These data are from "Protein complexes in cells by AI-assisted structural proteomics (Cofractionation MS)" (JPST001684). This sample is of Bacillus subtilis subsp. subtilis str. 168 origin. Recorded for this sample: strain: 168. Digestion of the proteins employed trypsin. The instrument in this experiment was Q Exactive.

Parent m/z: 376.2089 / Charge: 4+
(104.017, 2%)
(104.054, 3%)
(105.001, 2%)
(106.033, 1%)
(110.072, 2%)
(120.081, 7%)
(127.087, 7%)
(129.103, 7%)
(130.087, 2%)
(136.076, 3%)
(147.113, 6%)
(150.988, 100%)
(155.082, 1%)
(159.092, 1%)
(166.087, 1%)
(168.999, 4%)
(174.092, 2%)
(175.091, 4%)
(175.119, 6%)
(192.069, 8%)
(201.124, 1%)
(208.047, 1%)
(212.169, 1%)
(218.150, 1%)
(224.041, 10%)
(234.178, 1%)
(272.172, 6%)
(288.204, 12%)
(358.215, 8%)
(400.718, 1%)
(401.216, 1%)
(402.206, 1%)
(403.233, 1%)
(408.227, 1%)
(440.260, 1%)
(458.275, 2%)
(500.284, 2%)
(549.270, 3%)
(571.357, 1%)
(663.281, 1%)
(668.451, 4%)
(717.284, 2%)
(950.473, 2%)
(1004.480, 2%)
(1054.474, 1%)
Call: RVTTLMGDKVEPR
How sure: very likely
Modifications: none; Molecular formula: C63H112N20O20S; Explained intensity: 10%; Bond coverage: 7 of 12; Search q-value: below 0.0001; Protein: DNA topoisomerase 4 subunit B (parE, Q59192); Protein positions: 613-625; Organism: Bacillus subtilis
Identified fragments: y1 at 175.119 | y2 at 272.172 | y3 at 401.216 | y4 at 500.284 | y7^2 at 400.718 | b4 at 458.275 | b5 at 571.357 | b4-H2O at 440.260 | M immonium at 104.054